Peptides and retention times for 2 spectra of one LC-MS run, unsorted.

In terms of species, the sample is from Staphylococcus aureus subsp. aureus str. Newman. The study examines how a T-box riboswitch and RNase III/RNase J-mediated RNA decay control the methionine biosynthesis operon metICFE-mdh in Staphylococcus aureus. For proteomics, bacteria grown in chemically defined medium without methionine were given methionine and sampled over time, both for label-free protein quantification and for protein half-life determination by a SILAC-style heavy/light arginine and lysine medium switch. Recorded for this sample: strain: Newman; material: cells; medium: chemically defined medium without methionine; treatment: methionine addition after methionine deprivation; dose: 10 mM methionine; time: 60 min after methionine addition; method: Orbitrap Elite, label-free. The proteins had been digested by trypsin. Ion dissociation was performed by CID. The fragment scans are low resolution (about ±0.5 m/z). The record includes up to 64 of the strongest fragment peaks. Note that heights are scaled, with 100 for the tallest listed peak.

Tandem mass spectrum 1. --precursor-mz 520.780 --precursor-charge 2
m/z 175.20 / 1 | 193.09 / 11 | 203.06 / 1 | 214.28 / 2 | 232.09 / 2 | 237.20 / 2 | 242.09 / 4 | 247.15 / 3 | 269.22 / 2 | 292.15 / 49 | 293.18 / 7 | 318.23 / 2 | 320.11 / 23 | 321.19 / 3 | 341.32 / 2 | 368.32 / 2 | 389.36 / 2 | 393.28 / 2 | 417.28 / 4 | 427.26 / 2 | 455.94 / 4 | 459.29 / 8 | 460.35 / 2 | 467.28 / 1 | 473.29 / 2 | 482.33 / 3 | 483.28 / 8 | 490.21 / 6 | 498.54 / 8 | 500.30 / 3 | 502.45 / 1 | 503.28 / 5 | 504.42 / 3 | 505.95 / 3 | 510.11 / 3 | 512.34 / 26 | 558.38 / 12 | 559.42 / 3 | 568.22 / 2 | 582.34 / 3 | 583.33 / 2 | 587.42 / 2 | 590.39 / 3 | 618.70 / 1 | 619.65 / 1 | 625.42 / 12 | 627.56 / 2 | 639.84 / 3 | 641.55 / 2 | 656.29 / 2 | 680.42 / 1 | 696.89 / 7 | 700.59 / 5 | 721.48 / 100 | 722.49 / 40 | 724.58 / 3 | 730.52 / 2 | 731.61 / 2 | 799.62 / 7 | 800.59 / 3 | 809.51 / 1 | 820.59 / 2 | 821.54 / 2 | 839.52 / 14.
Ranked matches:
1) [Carbamidomethyl]-YVYVNLGR, 0.85
Ion assignments:
a1	193.09
a2	292.15
b2	320.11
y4	459.29
y4 isotope	460.35
b3	483.28
y5	558.38
y5 isotope	559.42
b4	582.34
b4 isotope	583.33
y6	721.48
y6 isotope	722.49
Eluted at 72.8 min

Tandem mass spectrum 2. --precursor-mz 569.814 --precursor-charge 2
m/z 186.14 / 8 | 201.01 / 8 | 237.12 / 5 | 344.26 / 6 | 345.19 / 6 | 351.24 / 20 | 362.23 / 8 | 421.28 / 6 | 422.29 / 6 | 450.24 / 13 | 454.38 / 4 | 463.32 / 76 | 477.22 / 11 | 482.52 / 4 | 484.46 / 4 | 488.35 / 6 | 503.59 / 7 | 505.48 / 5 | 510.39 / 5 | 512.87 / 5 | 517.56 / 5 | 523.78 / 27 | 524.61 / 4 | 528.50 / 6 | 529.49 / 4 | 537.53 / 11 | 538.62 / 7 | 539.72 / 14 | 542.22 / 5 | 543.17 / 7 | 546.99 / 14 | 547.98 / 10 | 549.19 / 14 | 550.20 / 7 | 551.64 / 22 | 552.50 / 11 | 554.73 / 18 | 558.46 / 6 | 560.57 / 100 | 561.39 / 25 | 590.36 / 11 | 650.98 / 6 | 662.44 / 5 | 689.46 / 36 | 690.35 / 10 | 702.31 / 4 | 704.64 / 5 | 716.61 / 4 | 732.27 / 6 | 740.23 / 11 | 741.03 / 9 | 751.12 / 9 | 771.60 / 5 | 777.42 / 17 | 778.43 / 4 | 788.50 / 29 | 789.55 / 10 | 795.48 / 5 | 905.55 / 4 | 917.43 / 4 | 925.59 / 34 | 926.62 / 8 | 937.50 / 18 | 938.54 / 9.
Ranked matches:
1) [Carbamidomethyl]-GVHVVIDQSK, 0.85
Ion assignments:
a2	186.14
y3-18	344.26
b3	351.24
y3	362.23
b4	450.24
y8^2+	463.32
y4	477.22
y9^2+	512.87
precursor-18^2+	560.57
y5	590.36
b6	662.44
y6	689.46
y6 isotope	690.35
b7	777.42
b7 isotope	778.43
y7	788.50
y7 isotope	789.55
b8	905.55
y8	925.59
y8 isotope	926.62
Eluted at 24.7 min